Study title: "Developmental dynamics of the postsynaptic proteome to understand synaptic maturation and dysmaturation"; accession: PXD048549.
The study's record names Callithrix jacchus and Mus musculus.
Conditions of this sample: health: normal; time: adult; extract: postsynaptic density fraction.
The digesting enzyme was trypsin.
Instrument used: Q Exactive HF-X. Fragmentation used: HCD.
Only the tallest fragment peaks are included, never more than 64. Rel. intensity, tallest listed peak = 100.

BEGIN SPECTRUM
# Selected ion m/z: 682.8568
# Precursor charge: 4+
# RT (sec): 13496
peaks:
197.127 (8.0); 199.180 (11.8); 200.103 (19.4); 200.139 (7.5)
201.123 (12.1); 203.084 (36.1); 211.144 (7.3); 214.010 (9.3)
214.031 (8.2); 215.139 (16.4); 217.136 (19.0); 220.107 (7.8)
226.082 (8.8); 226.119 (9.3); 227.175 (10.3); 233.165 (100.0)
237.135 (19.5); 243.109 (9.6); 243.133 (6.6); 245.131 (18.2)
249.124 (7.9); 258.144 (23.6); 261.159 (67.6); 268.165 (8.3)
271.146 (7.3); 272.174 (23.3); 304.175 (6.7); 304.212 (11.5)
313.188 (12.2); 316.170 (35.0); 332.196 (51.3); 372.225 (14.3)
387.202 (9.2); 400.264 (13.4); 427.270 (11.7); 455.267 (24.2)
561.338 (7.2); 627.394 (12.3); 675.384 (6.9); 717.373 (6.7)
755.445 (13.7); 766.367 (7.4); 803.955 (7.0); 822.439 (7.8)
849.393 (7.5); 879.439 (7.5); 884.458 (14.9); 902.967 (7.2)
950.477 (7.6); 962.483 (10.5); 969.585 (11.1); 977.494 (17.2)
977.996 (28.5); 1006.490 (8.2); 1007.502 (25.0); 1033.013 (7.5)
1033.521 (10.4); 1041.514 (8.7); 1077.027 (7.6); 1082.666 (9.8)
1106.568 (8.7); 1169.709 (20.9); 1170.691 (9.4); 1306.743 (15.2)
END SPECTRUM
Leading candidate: FLAMLAQWC(cm)TQAHSLTLQNLKPR
Reliability: secure, 99%
Other possibilities: nothing close
Modified residues: carboxymethylation on C9
Molecular formula: C122H194N34O33S2
Share of listed intensity explained: 50%
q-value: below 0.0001
Peak identities: 233.165: a2 | 261.159: b2 | 332.196: b3 | 316.170: internal LAM | 977.996: y16^2+i | 272.174: y2 | 1169.709: y10 | 977.494: y16^2 | 1306.743: y11 | 884.458: y15^2 | 755.445: y6 | 400.264: y3 | 627.394: y5 | 313.188: internal LAQ | 969.585: y8 | 1033.521: y17-NH3^2+i | 1082.666: y9 | 387.202: internal AMLA | 1041.514: y17^2 | 1033.013: y17-NH3^2 | 803.955: y14^2